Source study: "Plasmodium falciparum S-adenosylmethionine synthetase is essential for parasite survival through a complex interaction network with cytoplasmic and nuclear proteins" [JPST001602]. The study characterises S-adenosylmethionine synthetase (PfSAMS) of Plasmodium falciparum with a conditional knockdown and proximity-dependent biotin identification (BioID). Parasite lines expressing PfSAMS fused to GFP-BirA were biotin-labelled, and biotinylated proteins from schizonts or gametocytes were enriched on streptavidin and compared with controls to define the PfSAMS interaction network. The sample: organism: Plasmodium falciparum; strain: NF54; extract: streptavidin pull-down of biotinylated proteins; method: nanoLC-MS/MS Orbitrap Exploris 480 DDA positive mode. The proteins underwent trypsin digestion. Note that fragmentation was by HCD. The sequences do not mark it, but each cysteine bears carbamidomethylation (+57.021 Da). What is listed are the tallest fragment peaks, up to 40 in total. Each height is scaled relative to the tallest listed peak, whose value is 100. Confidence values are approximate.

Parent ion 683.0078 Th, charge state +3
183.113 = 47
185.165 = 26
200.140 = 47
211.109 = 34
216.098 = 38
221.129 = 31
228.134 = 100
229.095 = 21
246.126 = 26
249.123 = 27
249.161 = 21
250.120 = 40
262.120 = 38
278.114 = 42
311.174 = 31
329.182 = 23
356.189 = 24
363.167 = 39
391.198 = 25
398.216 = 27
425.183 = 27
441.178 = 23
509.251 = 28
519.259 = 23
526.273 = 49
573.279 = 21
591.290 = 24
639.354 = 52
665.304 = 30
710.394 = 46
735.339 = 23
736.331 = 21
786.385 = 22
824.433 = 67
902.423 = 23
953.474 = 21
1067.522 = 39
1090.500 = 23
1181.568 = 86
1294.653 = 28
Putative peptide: INTFNYINNENAIQNHK (prob. 99%)
Molecular formula: C89H135N27O29 | Precursor mass error: +4.7 ppm | Intensity explained: 79% | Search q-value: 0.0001
Identified fragments: 200.14 -> a2, 211.11 -> b2-NH3, 216.10 -> int. NT, 221.13 -> int. TF-CO, 228.13 -> b2, 229.10 -> int. NN, 249.12 -> int. TF, 250.12 -> int. NY-CO, 262.12 -> int. FN, 278.11 -> int. NY, 311.17 -> b3-H2O, 329.18 -> b3, 363.17 -> int. NTF, 391.20 -> int. NYI, 398.22 -> y3, 425.18 -> int. FNY, 509.25 -> y4-NH3, 526.27 -> y4, 591.29 -> y10 2+, 639.35 -> y5, 710.39 -> y6, 735.34 -> b6-H2O, 736.33 -> b6-NH3, 786.39 -> y13 2+, 824.43 -> y7, 953.47 -> y8, 1067.52 -> y9, 1181.57 -> y10, 1294.65 -> y11